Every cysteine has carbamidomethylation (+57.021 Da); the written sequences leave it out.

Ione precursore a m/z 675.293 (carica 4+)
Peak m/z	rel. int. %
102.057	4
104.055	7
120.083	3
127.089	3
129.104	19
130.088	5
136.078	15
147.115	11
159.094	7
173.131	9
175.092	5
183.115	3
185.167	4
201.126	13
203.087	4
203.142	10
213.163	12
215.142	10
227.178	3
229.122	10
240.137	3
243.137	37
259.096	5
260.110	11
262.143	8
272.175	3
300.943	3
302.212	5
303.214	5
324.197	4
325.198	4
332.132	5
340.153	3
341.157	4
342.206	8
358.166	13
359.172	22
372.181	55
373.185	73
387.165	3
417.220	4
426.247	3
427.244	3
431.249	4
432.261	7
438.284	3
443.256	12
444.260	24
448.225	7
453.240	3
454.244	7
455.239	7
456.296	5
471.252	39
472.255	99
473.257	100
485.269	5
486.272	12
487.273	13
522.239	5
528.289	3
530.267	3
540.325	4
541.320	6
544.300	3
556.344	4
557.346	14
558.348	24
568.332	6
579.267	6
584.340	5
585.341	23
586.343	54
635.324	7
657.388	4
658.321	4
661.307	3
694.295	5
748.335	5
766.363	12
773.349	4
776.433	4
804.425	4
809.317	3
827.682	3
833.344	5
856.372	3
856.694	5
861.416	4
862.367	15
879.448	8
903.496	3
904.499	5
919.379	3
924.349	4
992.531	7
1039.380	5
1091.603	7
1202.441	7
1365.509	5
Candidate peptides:
  LSYRDPENTEKYYDDDDMWDK 0.90
Calculated mass: 2697.1177 Da; Share of listed intensity explained: 17%; Cleavages seen: 14 of 20; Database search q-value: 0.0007; Source protein: Threonine--tRNA ligase (thrS, A0A2X0S0J4); Protein positions: 419-439; Species: Brochothrix thermosphacta; Precursor neutral mass: 2697.143 Da; Residues the ladder does not order: Y3-D5, P6-E7, N8-K11
Explained peaks: 147.115 (y1 +K), 262.143 (y2 +D), 448.225 (y3 +W), 579.267 (y4 +M), 694.295 (y5 +D), 809.317 (y6 +D), 924.349 (y7 +D), 1039.380 (y8 +D), 1202.441 (y9 +Y), 1365.509 (y10 +Y), 919.379 (y14++), 833.344 (y19+++), 862.367 (y20+++ +S), 201.126 (b2 +LS), 635.324 (b5 +YRD), 861.416 (b7 +PE), 129.104 (y1-H2O), 130.088 (y1-NH3), 183.115 (b2-H2O), 658.321 (b11-H2O++), 173.131 (a2), 102.057 (Imm-E), 104.055 (Imm-M), 136.078 (Imm-Y), 159.094 (Imm-W)

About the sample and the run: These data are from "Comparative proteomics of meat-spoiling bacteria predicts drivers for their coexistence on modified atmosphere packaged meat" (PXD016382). Experimental condition: material: bacterial cells; medium: meat simulation medium; time: exponential growth phase. The proteins were cleaved with trypsin. The measurements used Q Exactive HF-X as the mass spectrometer and HCD for fragmentation.